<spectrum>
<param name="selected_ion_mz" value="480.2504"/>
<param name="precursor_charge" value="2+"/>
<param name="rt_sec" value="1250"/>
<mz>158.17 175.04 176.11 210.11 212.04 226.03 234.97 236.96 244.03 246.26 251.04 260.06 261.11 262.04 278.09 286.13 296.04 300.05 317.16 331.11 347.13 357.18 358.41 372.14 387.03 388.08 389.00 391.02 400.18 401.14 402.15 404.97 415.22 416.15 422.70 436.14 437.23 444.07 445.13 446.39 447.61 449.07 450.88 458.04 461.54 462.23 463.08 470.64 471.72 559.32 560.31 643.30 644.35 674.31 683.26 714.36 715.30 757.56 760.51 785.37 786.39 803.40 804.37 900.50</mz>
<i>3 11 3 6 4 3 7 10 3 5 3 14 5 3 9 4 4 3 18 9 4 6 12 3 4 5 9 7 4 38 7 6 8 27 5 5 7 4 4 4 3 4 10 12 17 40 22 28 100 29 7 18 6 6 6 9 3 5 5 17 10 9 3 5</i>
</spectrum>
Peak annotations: 471.72 [parent-H2O^2], 401.14 [b3], 559.32 [y5], 643.30 [b5], 317.16 [y3], 785.37 [b7], 175.04 [y1], 714.36 [b6], 803.40 [y7], 560.31 [y5+i], 644.35 [b5+i], 674.31 [y6], 246.26 [y2], 286.13 [b2], 158.17 [y1-NH3], 715.30 [b6+i], 804.37 [y7+i]
Best hit: REDIEAAR (almost certain, 99%)
Monoisotopic mass: 958.4832 Da | Precursor mass error: +3.2 ppm | Intensity explained: 43% | Bonds covered: 6 of 7 | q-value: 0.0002 | Precursor neutral mass: 958.486 Da | Order taken from the database: I4-E5

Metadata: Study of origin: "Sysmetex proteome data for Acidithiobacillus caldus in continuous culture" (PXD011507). Sample from Acidithiobacillus caldus. Experimental condition: strain: DSM 8584; genome: GCF_000175575.2; setting: axenic continuous culture, 38 °C; medium: Mackintosh basal salt medium with 5 mM potassium tetrathionate, pH 2.0. The proteins were cleaved with trypsin. Tandem mass spectra were obtained on LTQ Orbitrap Elite by means of CID fragmentation. Expect fragment mass errors of up to 0.5 m/z.